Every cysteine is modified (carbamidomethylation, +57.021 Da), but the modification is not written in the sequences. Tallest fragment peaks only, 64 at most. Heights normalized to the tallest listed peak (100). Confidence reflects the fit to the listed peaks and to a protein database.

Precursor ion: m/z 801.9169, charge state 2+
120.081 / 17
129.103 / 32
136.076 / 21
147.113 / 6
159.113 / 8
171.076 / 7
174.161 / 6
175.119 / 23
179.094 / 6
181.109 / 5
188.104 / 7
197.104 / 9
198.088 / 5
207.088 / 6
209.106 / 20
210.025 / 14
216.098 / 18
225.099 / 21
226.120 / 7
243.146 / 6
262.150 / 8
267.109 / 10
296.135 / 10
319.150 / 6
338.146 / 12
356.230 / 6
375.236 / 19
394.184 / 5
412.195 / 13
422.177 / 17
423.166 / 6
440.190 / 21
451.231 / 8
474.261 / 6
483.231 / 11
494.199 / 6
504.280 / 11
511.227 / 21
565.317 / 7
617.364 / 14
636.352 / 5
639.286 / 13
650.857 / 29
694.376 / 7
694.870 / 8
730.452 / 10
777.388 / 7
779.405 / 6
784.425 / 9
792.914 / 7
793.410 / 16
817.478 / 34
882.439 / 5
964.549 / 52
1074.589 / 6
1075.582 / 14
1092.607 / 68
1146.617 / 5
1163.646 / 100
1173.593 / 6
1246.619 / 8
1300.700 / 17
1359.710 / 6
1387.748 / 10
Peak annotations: 120.081 is F immonium, 175.119 is y1, 181.109 is internal-HA-CO, 188.104 is a2, 197.104 is internal-SH-CO, 198.088 is b2-H2O, 207.088 is internal-SH-H2O, 209.106 is internal-HA, 216.098 is b2, 225.099 is internal-SH, 262.150 is y2, 296.135 is internal-SHA, 375.236 is y3, 412.195 is a4, 422.177 is b4-H2O, 423.166 is b4-NH3, 440.190 is b4, 474.261 is y8-NH3 2+, 483.231 is a5, 494.199 is b5-NH3, 504.280 is y4, 511.227 is b5, 617.364 is y5, 639.286 is b6, 650.857 is y11 2+, 694.376 is y12 2+, 730.452 is y6, 792.914 is p-H2O 2+, 793.410 is p-NH3 2+, 817.478 is y7, 964.549 is y8, 1074.589 is y9-H2O, 1075.582 is y9-NH3, 1092.607 is y9, 1146.617 is y10-NH3, 1163.646 is y10, 1300.700 is y11, 1387.748 is y12
ID: NTSHAQFSLLELSR
Est. probability: 0.99
Modified residues: none; Formula: C69H111N21O23; Theoretical neutral mass: 1601.8162 Da; Precursor error: +1.9 ppm; Matched intensity: 75%; Source protein: Acetyl-coA carboxylase (BN1205_071180, V4YZX5); Protein's organism: Toxoplasma gondii; Measured neutral mass: 1601.819 Da; Order not fixed by the main ion series: N1-T2

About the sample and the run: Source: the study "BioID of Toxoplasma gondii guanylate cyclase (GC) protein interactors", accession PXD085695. The sample was sourced from Toxoplasma gondii RH. Recorded for this sample: strain: RH; material: tachyzoites (purified from human foreskin fibroblasts); treatment: biotin 160 µM; time: 18 h; medium: D10 medium on human foreskin fibroblasts; extract: streptavidin pull-down of biotinylated proteins, on-bead trypsin digest. Peptides were produced with trypsin as the protease. What were the spectra measured on? Q Exactive.